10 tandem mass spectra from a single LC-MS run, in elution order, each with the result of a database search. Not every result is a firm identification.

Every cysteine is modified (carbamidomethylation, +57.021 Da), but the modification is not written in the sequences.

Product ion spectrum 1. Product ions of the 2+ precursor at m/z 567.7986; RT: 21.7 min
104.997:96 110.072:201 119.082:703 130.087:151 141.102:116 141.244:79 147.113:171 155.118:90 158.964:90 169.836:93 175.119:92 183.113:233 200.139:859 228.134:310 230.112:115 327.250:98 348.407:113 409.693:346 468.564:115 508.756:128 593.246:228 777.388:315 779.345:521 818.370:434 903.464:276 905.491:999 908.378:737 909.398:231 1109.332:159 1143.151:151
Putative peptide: unknown

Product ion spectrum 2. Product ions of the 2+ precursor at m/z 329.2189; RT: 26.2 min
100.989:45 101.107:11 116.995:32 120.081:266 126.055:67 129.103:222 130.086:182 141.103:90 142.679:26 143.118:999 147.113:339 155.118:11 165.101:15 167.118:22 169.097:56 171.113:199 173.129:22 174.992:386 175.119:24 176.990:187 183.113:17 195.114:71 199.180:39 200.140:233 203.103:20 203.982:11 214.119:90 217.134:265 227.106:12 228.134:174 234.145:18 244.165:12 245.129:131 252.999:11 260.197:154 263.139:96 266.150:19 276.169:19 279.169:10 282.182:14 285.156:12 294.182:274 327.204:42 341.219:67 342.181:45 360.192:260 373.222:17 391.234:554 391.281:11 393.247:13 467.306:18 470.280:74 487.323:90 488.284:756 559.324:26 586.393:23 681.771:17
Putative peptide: none found

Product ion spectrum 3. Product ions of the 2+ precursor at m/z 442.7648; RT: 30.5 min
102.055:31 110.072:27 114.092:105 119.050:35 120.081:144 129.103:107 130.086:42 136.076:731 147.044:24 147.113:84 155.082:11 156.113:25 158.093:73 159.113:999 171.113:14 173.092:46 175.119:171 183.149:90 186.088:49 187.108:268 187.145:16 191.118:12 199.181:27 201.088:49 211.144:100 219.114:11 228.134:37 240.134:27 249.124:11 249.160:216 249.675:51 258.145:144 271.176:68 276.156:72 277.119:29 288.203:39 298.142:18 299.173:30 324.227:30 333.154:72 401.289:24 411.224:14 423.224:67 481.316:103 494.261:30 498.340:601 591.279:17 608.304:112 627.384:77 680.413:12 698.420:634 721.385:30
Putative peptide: no reliable match

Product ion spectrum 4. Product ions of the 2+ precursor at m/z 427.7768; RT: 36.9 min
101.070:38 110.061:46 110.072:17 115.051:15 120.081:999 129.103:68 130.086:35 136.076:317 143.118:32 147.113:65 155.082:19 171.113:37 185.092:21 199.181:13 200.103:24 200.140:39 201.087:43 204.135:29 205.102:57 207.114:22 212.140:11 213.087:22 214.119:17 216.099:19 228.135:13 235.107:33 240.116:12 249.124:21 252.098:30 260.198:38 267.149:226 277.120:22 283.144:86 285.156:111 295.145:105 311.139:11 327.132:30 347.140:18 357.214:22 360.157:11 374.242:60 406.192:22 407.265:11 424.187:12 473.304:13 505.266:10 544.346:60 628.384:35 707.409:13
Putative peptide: unknown

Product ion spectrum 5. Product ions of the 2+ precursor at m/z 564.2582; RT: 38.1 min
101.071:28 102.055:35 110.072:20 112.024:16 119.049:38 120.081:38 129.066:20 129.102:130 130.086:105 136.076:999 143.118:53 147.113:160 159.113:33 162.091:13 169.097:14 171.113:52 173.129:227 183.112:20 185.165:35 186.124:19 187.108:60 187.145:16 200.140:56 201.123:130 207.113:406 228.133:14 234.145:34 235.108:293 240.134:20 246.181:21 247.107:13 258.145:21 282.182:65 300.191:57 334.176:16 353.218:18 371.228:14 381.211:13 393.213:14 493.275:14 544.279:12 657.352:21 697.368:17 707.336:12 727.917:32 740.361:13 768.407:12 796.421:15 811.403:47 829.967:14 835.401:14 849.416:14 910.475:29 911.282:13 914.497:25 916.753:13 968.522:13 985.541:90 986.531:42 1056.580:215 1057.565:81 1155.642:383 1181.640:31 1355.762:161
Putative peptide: AGEYYYFSK
Confidence: 0.90
Competing matches: n/a
Modified residues: none
Assignments: 147.11 y1+ | 234.15 y2+ | 381.21 y3+ | 544.28 y4+ | 707.34 y5+ | 129.07 b2+ | 129.10 y1-H2O+ | 130.09 y1-NH3+ | 101.07 a2+ | 102.06 imm. E | 120.08 imm. F | 136.08 imm. Y
Probably mixed in: YAVSIVAATRPAENVK (3+), giving 235.11 b2+ | 246.18 y2+ | 334.18 b3+ | 985.54 y9+ | 1056.58 y10+ | 1155.64 y11+ | 1355.76 y13+

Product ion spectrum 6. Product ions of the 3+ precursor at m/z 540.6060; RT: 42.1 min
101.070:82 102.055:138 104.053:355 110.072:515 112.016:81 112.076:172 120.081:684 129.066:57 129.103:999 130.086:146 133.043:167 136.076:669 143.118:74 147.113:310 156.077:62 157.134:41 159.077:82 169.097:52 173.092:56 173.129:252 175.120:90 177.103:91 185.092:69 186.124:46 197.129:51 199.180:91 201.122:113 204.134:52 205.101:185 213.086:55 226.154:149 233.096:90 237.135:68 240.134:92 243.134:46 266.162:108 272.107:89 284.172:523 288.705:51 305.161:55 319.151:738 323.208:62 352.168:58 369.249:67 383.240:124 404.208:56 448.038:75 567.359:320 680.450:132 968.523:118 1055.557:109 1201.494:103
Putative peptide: MTGAGFSGCAIAIVHK
Confidence: 0.98
Competing matches: n/a
Modified residues: only the fixed ones
Assignments: 147.11 y1+ | 284.17 y2+ | 383.24 y3+ | 567.36 y5+ | 680.45 y6+ | 968.52 y9+ | 1055.56 y10+ | 233.10 b2+ | 129.10 y1-H2O+ | 130.09 y1-NH3+ | 266.16 y2-H2O+ | 272.11 b3-H2O+ | 205.10 a2+ | 101.07 internal-GA-CO | 129.07 internal-GA | 159.08 internal-TG | 237.14 internal-VH | 369.25 internal-AIAI | 104.05 imm. M | 110.07 imm. H | 120.08 imm. F | 133.04 imm. C(cam)

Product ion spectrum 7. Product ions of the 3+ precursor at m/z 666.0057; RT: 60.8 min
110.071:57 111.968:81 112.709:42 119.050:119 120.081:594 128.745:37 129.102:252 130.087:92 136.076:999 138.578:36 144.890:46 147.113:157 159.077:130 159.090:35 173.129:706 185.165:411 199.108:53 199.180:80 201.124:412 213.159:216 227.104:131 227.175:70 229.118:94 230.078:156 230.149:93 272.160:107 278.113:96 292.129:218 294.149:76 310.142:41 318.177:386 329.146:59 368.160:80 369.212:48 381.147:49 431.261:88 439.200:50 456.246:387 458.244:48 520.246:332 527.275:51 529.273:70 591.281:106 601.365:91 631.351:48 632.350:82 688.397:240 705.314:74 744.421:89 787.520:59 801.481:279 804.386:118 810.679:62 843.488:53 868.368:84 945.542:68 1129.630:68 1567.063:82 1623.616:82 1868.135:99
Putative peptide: none found
Part of the spectrum fits: SIDNVLSGIIGGGK (2+), giving 147.11 y1+ | 201.12 b2+ | 318.18 y4+ | 431.26 y5+ | 601.37 y7+ | 688.40 y8+ | 801.48 y9+

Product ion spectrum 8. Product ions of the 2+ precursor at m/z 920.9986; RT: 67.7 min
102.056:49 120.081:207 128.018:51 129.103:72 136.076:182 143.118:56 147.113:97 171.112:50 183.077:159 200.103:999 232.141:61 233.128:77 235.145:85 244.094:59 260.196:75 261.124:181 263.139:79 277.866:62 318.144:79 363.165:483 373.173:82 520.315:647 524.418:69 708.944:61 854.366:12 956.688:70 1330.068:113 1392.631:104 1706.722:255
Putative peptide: AQYVFLDSGIGGLPYLK
Confidence: 0.90
Competing matches: n/a
Modified residues: none
Assignments: 147.11 y1+ | 260.20 y2+ | 520.32 y4+ | 200.10 b2+ | 363.17 b3+ | 129.10 y1-H2O+ | 183.08 b2-NH3+ | 143.12 internal-GI-CO | 171.11 internal-GI | 233.13 internal-PY-CO | 235.15 internal-YV-CO | 261.12 internal-PY | 263.14 internal-YV | 373.17 internal-LDSG | 120.08 imm. F | 136.08 imm. Y

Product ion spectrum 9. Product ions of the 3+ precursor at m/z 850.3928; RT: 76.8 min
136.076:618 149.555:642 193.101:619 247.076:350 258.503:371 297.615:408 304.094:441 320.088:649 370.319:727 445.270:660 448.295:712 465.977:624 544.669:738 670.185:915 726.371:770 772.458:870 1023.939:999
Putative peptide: no reliable match

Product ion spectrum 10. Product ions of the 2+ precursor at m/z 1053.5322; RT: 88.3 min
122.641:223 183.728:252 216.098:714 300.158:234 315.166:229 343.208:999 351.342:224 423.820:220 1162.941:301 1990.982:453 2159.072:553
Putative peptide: TNVIEVALDYLSCGIDPAR
Confidence: 0.60
Competing matches: n/a
Assignments: 343.21 y3+ | 216.10 b2+ | 315.17 b3+ | 300.16 internal-EVA

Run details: Experimental condition: organism: Treponema pedis; material: cell pellet. The sample was digested using trypsin. Data acquired on Q Exactive.